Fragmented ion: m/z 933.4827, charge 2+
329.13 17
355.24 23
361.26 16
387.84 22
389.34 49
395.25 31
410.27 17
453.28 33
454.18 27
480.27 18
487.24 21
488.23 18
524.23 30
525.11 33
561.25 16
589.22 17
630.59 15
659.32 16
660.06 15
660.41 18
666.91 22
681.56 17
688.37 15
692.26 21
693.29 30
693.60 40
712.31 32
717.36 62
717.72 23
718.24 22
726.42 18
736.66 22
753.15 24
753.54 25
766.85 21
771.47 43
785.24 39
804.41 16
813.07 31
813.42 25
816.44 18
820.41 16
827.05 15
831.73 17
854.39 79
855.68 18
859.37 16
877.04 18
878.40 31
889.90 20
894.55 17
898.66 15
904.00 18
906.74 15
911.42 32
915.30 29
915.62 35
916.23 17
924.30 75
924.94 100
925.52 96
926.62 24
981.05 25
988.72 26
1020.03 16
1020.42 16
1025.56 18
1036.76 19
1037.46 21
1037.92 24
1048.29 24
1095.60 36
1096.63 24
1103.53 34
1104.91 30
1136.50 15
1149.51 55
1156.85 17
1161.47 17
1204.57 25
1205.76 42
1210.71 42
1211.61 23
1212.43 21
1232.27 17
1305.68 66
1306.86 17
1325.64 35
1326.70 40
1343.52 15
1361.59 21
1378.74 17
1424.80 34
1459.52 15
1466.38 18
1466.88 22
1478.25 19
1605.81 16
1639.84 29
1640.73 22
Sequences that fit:
* IQSLVDDAVAHGATVGAGGK: almost certain, 99%
Mods: none | Calculated monoisotopic mass: 1864.9643 Da | Mass error: -7.2 ppm | Intensity explained: 34% | Bond coverage: 15 of 19 | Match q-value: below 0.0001 | Source protein: Aldehyde dehydrogenase domain-containing protein (AB1Y20_001627, A0AB34KC73) | Species: Prymnesium parvum | Measured neutral mass: 1864.951 Da
Fragment annotation: 924.94 = p-H2O^2, 925.52 = y11, 854.39 = y10, 717.36 = y9, 1149.51 = b11, 389.34 = y5, 771.47 = b7, 1210.71 = y14, 1095.60 = y13, 1325.64 = y15, 1424.80 = y16, 813.07 = y18^2, 524.23 = b5-NH3, 753.54 = b7-H2O, 1096.63 = y13 13C, 926.62 = y11 13C, 1211.61 = y14 13C, 1361.59 = b14-NH3, 660.41 = y8, 877.04 = y19^2, 329.13 = b3, 589.22 = y7, 1378.74 = b14, 1605.81 = b17

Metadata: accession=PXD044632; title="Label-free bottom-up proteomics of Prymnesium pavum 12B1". The sample was taken from Prymnesium parvum. Experimental condition: strain: 12B1; material: lyophilized cell pellet; extract: tryptic peptides (urea/SDS lysate). Protein cleavage by trypsin. Data were collected with CID fragmentation on Orbitrap Fusion. Fragment tolerance: 0.5 m/z.